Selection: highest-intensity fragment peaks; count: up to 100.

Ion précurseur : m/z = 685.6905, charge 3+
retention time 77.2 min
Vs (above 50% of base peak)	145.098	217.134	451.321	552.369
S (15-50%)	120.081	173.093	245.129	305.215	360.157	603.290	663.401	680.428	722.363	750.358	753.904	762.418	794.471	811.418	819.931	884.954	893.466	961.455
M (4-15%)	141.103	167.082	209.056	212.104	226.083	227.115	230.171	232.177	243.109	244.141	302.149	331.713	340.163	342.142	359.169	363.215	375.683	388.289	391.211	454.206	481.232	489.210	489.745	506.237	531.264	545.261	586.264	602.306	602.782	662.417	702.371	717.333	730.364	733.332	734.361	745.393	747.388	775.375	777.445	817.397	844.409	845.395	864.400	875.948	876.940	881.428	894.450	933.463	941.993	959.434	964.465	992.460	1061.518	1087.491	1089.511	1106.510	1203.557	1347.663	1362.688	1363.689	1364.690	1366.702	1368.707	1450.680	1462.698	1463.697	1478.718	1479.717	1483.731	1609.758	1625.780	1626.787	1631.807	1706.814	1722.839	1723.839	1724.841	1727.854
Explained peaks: y1 = 451.321, y2 = 552.369, y3 = 680.428, y4 = 794.471, y10²⁺ = 762.418, y11²⁺ = 819.931, y12²⁺ = 893.466, y13²⁺ = 941.993, b2 = 173.093, b7 = 775.375, y3-H2O = 662.417, y3-NH3 = 663.401, y3-H2O²⁺ = 331.713, y4-NH3 = 777.445, y10-NH3²⁺ = 753.904, y11-NH3²⁺ = 811.418, y12-NH3²⁺ = 884.954, a2 = 145.098, int. PN = 212.104, int. PF-CO = 217.134, int. NQ = 243.109, int. SR = 244.141, int. PF = 245.129, int. PNQ = 340.163, int. DSR = 359.169, int. PFD = 360.157, int. SRF = 391.211, int. PNQN = 454.206, int. FDSR = 506.237, int. PFDSR = 603.290, int. PFDSRF = 750.358, imm F = 120.081, intact tag = 305.215
Rank 1: TAPFDSRFPNQNQTK(tmtpro)
Probability correct: 0.99
Mods: a TMTpro tag on K15
Calculated monoisotopic mass: 2054.0506 Da
Matched intensity: 60%
Cleavages seen: 9 of 14
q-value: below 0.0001
Protein: Cytochrome c oxidase subunit 6B1 (Cox6b1, P56391)
Location: 14-28
Species: Mus musculus
Residues the ladder does not order: T1-A2, S6-R7, F8-Q11

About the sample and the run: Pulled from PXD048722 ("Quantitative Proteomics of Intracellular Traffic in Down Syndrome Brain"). Sample origin: Mus musculus. Experimental condition: strain: Ts65Dn x B6C3F1 offspring; material: cerebral cortex synaptic fraction; extract: Triton-insoluble synaptic fraction. Digested with trypsin. The peptides were measured on Orbitrap Fusion.